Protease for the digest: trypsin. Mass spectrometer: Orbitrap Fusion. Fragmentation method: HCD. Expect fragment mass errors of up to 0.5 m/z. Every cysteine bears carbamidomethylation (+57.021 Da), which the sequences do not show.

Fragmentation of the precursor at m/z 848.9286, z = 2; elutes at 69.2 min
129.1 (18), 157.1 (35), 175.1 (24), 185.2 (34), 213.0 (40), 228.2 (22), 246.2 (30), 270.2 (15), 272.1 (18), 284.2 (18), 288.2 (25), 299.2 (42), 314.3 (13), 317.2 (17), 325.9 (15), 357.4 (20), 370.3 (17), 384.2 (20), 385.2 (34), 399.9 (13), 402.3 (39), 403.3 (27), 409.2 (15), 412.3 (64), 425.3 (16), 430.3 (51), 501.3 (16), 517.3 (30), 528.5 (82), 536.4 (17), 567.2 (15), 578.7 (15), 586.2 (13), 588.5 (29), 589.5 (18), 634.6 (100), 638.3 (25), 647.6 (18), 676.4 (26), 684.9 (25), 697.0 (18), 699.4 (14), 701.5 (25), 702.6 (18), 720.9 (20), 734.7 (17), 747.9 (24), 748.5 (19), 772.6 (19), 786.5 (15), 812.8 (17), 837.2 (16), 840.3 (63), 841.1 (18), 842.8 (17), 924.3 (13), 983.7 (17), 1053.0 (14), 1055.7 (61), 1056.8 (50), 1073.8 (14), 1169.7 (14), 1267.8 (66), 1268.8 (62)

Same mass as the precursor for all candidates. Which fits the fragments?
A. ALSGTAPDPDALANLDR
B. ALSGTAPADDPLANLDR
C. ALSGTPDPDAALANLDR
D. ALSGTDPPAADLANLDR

Candidate C: ALSGTPDPDAALANLDR.

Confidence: secure
Marked peaks:
  157.1 a2 or y1-H2O
  175.1 y1
  185.2 b2
  272.1 b3 or y2-H2O
  402.3 a5
  412.3 b5-H2O
  430.3 b5
  517.3 y4
  528.5 y10(2+)
  586.2 y11(2+)
  588.5 y5
  634.6 y12(2+)
  684.9 y13(2+)
  701.5 y6
  772.6 y7
  840.3 prec-H2O(2+)
  1055.7 y10
  1056.8 y10+i
  1267.8 y12
  1268.8 y12+i